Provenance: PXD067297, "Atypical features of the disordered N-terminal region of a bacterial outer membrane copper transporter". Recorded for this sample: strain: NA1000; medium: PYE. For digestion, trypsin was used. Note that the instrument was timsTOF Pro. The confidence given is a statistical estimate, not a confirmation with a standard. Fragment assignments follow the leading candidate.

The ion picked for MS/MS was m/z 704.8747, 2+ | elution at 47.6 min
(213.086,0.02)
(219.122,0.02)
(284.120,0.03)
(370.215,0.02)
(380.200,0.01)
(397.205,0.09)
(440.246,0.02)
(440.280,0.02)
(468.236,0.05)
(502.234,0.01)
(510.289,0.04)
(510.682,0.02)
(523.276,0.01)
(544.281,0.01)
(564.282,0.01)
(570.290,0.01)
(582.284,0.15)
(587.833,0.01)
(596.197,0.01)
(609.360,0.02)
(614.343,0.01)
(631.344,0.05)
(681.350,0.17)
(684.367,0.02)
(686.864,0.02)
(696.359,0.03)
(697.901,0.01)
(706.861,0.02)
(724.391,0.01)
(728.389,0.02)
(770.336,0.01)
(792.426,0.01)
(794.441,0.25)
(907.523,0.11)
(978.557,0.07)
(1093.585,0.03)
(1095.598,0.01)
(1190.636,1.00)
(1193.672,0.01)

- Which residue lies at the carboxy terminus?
  K, that is, lysine.

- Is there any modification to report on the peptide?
  None.

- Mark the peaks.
  y4 468.236; y5 582.284; y6 681.350; y7 794.441; y8 907.523; y9 978.557; y10 1093.585; y11 1190.636; y12²⁺ 631.344; b5 502.234; b7 728.389; y5-H2O 564.282; parent-NH3²⁺ 696.359; internal PD 213.086; internal APD 284.120; internal PDAL 397.205; internal PDALI 510.289; internal PDALIV 609.360

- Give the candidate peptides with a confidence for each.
  FAPDALIVNSFSK (secure, 99%)

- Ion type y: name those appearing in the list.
  y4, y5, y6, y7, y8, y9, y10, y11 and y12.